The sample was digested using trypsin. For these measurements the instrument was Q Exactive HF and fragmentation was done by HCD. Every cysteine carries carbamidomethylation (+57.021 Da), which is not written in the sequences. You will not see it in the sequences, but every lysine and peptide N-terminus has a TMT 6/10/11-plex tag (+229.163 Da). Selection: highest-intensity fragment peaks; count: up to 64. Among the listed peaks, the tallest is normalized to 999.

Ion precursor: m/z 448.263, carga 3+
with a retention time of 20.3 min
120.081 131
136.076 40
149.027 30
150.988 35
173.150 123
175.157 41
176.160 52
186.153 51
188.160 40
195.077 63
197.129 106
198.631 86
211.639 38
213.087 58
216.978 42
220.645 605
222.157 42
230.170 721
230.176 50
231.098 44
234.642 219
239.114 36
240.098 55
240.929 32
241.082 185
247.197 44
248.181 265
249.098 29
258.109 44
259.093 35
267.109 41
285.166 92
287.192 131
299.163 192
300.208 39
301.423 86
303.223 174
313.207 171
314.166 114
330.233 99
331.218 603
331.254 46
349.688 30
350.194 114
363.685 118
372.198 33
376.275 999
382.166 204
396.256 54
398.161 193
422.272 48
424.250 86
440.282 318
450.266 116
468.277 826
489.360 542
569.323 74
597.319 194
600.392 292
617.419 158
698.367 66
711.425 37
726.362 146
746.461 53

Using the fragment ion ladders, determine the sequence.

The precursor ion at m/z 448.263 carries charge 3+, so its neutral mass is 1341.767 Da.

For the y series, read from the C-terminus and start from water plus a proton (19.018):
y1 376.275: +357.257 = K(+229.16)
y2 489.360: +113.085 = L/I
y3 617.419: +128.059 = Q
y4 746.461: +129.042 = E
Whole peptide (MH+) minus the last y ion: 596.31 = a gap of unknown composition

Take a proton (1.007) as the start and read the b series from the N-terminus:
b1 331.218: +330.211 = T with the terminal +229.16
b2 468.277: +137.059 = H
b3 597.319: +129.042 = E
b4 726.362: +129.043 = E
Delta (MH+ - H2O - last b): 598.40 = a gap of unknown composition

Record: peptide THEEQLK, matched; mass 1341.766 Da, calculated. The masses do not tell L from I, so that choice is not read from the ladders.

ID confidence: 0.99
Explained peaks: 376.28 = y_1, 489.36 = y_2, 617.42 = y_3, 746.46 = y_4, 331.22 = b_1, 468.28 = b_2, 234.64 = b_2++, 597.32 = b_3, 299.16 = b_3++, 726.36 = b_4, 363.69 = b_4++, 600.39 = y_3-NH3, 450.27 = b_2-H2O, 303.22 = a_1, 440.28 = a_2, 569.32 = a_3, 698.37 = a_4, 231.10 = internal EE-CO, 239.11 = internal HE-CO, 240.10 = internal EQ-H2O, 241.08 = internal EE-H2O, 249.10 = internal HE-H2O, 258.11 = internal EQ, 259.09 = internal EE, 267.11 = internal HE, 230.17 = whole tag